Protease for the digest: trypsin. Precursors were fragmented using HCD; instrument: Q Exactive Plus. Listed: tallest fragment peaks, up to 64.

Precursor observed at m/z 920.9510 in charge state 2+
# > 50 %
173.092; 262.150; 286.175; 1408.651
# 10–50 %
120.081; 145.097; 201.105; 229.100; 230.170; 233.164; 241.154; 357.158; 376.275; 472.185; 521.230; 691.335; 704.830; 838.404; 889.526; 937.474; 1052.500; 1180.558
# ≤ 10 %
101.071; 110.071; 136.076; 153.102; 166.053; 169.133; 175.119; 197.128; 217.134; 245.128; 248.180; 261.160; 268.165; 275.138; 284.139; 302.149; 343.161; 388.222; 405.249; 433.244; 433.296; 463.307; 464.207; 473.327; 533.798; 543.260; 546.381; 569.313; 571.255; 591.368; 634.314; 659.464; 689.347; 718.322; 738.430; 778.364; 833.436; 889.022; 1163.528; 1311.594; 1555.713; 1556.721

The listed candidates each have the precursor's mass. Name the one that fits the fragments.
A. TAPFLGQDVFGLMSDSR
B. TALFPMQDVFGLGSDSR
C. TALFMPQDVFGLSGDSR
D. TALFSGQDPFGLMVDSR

TALFPMQDVFGLGSDSR, option B. Matched b and y ion counts: 5 for A, 18 for B, 16 for C and 9 for D.

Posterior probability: 99%
Assigned peaks: immonium Q 101.071; immonium F 120.081; a2 145.097; b2 173.092; y1 175.119; internal PM-28 201.105; internal FP-28 217.134; internal PM 229.100; internal LF-28 233.164; internal FP 245.128; internal LF 261.160; y2 262.150; b3-18 268.165; b3 286.175; internal QDV 343.161; internal PMQ 357.158; a4 405.249; b4 433.244; y4 464.207; internal PMQD 472.185; y5 521.230; internal PMQDV 571.255; y6 634.314; y7 691.335; y13^2+ 704.830; internal PMQDVF 718.322; y14^2+ 778.364; y8 838.404; y9 937.474; y10 1052.500; y11-17 1163.528; y11 1180.558; y12 1311.594; y13 1408.651; y14 1555.713; y14 iso1 1556.721